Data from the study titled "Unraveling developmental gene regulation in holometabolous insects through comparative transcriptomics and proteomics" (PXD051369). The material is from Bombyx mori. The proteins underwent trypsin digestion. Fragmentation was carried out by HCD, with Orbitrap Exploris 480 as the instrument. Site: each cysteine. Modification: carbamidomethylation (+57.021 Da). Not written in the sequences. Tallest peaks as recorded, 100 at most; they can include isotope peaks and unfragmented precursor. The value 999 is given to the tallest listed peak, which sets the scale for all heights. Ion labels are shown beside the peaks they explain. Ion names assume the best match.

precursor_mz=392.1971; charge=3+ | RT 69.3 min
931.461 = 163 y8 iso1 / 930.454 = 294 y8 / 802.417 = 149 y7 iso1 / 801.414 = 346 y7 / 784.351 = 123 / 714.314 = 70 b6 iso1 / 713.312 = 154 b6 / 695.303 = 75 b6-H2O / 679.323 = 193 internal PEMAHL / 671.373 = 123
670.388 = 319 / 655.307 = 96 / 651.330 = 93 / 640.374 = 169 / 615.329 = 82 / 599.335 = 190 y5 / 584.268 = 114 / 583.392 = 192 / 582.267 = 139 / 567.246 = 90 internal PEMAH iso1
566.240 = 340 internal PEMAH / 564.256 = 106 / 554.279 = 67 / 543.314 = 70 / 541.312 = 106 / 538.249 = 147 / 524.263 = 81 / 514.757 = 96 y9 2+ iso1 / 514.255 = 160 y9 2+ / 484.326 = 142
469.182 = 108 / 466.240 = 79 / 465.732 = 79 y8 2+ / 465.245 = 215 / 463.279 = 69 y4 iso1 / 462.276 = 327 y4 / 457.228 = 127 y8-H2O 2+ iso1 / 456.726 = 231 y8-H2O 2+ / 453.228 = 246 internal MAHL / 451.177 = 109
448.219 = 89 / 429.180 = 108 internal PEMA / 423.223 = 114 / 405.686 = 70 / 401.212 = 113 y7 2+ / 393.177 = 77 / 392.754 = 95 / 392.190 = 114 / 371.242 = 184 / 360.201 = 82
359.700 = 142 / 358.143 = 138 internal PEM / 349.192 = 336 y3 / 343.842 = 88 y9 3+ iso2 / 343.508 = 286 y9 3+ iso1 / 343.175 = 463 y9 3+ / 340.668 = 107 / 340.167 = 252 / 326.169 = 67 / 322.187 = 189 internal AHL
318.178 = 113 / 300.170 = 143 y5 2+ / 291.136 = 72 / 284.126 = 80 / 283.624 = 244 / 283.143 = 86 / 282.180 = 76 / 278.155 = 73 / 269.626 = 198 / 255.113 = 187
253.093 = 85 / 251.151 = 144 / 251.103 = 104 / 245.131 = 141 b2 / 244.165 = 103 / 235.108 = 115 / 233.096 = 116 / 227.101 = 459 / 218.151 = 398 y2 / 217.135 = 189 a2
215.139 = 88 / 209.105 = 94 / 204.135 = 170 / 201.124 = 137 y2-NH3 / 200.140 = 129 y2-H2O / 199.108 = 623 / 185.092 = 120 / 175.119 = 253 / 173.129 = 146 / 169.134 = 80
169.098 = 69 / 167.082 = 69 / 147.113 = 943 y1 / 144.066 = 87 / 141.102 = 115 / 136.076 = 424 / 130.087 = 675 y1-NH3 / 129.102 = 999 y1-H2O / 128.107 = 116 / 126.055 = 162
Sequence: FPEMAHLMAK
P(correct): 0.99
Alternative assignments: none
Mods: none
Molecular formula: C53H83N13O13S2
Precursor mass error: +1.7 ppm
Explained intensity: 50%
Bonds covered: 8 of 9
Source protein: omega-amidase (101736797, A0A8R2ASI7)
Location: 177-186
Species: Bombyx mori